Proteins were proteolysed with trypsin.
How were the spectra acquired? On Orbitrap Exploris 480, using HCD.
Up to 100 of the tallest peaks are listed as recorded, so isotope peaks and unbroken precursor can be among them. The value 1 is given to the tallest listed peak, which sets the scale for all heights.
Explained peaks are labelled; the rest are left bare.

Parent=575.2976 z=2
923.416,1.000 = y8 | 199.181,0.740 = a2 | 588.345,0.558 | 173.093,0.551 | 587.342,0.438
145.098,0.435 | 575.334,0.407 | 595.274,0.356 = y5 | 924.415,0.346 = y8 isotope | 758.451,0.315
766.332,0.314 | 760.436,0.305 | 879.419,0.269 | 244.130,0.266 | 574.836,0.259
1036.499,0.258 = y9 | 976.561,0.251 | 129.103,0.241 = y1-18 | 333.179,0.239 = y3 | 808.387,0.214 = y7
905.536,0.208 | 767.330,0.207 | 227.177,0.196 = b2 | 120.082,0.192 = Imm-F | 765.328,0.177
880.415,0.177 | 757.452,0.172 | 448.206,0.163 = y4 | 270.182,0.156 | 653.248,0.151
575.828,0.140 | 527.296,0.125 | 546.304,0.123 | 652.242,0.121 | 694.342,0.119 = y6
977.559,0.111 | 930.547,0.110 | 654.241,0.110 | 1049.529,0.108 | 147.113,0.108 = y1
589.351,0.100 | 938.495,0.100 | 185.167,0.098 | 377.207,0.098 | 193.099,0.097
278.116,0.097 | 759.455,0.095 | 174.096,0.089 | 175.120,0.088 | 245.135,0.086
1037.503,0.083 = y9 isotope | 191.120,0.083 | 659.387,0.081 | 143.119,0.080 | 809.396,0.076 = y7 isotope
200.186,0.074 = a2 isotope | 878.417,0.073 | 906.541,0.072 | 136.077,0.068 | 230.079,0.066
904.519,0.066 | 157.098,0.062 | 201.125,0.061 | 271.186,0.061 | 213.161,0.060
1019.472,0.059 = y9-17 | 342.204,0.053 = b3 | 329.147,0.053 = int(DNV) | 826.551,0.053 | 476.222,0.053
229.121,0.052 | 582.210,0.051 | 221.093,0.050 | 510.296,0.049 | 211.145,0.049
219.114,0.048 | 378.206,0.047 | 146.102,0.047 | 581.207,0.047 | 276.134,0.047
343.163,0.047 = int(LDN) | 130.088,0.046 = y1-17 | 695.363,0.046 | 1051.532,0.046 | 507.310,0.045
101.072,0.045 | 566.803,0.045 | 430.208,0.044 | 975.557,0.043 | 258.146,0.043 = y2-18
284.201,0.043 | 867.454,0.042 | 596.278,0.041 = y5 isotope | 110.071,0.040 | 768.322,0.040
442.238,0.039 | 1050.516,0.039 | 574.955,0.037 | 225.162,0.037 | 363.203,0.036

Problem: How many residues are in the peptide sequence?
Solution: The peptide has 10 residues.

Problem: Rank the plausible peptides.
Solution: LLDNVFDGEK
Estimated probability: 99%
Likely interfering peptide: TAAFGIPITEK [z=2] - b2 173.093, b3 244.130, y3 377.207, y5 587.342, y7 757.452, y8 904.519, y9 975.557